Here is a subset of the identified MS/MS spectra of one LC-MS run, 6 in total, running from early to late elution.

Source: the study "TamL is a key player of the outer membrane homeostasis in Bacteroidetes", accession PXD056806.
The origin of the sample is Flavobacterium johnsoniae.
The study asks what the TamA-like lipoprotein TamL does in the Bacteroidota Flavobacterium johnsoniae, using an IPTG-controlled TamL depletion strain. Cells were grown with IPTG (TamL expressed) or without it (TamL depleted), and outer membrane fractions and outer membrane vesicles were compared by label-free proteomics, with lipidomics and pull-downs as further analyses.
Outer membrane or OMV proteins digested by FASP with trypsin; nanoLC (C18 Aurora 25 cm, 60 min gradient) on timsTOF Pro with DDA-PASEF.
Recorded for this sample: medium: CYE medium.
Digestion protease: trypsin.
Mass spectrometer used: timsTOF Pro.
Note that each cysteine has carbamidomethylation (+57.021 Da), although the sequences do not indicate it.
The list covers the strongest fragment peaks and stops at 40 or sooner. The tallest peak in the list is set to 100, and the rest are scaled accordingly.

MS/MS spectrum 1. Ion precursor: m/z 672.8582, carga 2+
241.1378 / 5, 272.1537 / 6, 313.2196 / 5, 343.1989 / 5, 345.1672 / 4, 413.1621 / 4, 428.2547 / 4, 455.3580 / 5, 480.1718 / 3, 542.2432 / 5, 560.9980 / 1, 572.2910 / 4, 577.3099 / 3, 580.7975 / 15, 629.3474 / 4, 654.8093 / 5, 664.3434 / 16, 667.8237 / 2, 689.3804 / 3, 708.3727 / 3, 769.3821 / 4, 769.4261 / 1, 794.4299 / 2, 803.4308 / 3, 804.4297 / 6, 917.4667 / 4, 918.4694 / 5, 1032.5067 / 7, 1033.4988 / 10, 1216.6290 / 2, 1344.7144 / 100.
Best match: ALKDNNISVNEK (prob. 0.99)
Theoretical neutral mass: 1343.7045 Da; Intensity explained: 67%; Protein: Transcriptional regulator, LacI family (Fjoh_1615, A5FJH4); Residues: 209-220; Taxon: Flavobacterium johnsoniae; Order not fixed by the main ion series: A1-L2, S8-K12
Ion assignments: 313.2196 = b_3, 428.2547 = b_4, 572.2910 = y_10-NH3^2+, 580.7975 = y_10^2+, 664.3434 = parent-NH3^2+, 689.3804 = y_6, 769.4261 = b_7, 803.4308 = y_7, 917.4667 = y_8, 1032.5067 = y_9, 1344.7144 = parent

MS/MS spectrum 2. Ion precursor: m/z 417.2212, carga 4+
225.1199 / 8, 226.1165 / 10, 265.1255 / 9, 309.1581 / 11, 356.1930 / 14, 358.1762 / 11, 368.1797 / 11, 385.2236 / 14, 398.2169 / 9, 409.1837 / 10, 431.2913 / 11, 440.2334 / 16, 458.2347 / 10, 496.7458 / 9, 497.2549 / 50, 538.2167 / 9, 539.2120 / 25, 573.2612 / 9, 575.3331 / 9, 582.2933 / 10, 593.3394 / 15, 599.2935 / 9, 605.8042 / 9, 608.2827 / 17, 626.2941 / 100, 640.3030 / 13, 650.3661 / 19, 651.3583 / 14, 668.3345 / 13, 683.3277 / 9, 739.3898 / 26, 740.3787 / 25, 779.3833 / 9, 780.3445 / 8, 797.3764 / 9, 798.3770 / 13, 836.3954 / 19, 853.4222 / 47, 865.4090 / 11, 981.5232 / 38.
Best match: IQINTDKNIEGHQR (prob. 0.99)
Theoretical neutral mass: 1664.8594 Da; Intensity explained: 53%; Order not fixed by the main ion series: I1-N4, T5-D6, H12-R14
Ion assignments: 225.1199 = b_2-NH3, 356.1930 = internal-QIN, 398.2169 = b_7-H2O^2+, 440.2334 = y_3, 497.2549 = y_4, 599.2935 = y_10^2+, 608.2827 = y_5-H2O, 626.2941 = y_5, 668.3345 = b_6-NH3, 739.3898 = y_6, 836.3954 = y_7-NH3, 853.4222 = y_7, 981.5232 = y_8

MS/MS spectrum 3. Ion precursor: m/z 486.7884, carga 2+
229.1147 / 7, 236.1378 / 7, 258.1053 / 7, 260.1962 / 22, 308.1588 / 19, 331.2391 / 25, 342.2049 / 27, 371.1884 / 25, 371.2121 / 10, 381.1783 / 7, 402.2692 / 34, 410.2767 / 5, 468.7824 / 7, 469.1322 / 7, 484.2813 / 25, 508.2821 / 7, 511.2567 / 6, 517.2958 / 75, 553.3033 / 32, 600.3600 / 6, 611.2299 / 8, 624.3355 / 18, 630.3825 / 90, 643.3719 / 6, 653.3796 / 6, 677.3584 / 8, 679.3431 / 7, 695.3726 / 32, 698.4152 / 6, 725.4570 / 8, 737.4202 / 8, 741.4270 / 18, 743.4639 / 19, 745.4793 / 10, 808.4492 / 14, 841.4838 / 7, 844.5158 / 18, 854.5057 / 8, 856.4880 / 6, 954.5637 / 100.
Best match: QTILDAALK (prob. 0.99)
Theoretical neutral mass: 971.5651 Da; Intensity explained: 55%; Order not fixed by the main ion series: L8-K9
Ion assignments: 258.1053 = internal-DAA, 260.1962 = y_2, 331.2391 = y_3, 371.1884 = internal-LDAA, 402.2692 = y_4, 517.2958 = y_5, 553.3033 = b_5-H2O, 624.3355 = b_6-H2O, 630.3825 = y_6, 695.3726 = b_7-H2O, 725.4570 = y_7-H2O, 743.4639 = y_7, 808.4492 = b_8-H2O, 844.5158 = y_8

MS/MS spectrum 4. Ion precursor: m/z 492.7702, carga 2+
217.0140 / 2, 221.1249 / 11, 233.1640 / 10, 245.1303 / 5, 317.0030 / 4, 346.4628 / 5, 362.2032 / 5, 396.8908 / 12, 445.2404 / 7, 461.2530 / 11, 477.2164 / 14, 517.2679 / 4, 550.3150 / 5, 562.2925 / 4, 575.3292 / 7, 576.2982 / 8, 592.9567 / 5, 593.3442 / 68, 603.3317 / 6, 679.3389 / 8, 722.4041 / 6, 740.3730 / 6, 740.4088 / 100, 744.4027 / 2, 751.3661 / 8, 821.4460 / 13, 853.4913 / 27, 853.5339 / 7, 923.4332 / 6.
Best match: MLFTFAVR (prob. 0.90)
Theoretical neutral mass: 983.5263 Da; Intensity explained: 57%; Protein: Starch-binding associating with outer membrane (SAMN05444388_103165, A0A1M5KPU8); Residues: 311-318; Taxon: Flavobacterium johnsoniae; Order not fixed by the main ion series: T4-R8
Ion assignments: 245.1303 = b_2, 575.3292 = y_5-H2O, 593.3442 = y_5, 722.4041 = y_6-H2O, 740.4088 = y_6, 853.4913 = y_7

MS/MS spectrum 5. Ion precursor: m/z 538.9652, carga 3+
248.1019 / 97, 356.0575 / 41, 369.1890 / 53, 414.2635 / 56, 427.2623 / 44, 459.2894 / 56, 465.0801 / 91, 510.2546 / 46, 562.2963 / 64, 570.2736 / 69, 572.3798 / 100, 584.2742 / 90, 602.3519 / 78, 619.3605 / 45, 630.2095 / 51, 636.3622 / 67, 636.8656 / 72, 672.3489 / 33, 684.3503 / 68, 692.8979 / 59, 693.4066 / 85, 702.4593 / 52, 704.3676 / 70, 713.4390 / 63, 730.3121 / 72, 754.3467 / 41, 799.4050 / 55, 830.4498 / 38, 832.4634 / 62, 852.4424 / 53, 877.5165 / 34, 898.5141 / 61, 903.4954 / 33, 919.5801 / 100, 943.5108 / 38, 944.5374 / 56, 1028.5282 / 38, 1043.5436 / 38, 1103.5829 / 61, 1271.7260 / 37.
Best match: TEIAKELEEIGALAK (prob. 0.90)
Theoretical neutral mass: 1613.8876 Da; Intensity explained: 21%; Protein: Valine--tRNA ligase (valS, A0A1M5NIA2); Residues: 318-332; Taxon: Flavobacterium johnsoniae; Order not fixed by the main ion series: T1-E2, A4-E6, G11-K15
Ion assignments: 459.2894 = y_5, 572.3798 = y_6, 636.3622 = y_12^2+, 636.8656 = y_12^2+ 13C, 672.3489 = b_6, 692.8979 = y_13^2+, 830.4498 = y_8, 1043.5436 = b_9, 1271.7260 = y_12

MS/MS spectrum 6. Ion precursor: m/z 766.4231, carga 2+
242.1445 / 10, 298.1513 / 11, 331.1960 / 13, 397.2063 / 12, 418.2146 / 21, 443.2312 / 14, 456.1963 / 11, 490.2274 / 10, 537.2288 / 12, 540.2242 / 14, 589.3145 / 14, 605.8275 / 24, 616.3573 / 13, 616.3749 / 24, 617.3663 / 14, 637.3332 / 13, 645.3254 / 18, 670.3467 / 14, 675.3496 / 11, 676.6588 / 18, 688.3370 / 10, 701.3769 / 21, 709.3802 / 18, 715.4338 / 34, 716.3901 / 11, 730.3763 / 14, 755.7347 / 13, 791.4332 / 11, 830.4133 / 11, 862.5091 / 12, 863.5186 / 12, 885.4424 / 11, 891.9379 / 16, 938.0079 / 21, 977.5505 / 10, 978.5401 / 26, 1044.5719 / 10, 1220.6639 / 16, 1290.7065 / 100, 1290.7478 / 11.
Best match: LQAELDFVDIQLK (prob. 0.90)
Theoretical neutral mass: 1530.8294 Da; Intensity explained: 35%; Order not fixed by the main ion series: L1-Q2, A3-L5, D9-K13
Ion assignments: 616.3749 = y_5, 637.3332 = y_11-NH3^2+, 670.3467 = b_6, 701.3769 = y_12-NH3^2+, 715.4338 = y_6, 862.5091 = y_7, 863.5186 = y_7 13C, 977.5505 = y_8, 1290.7065 = y_11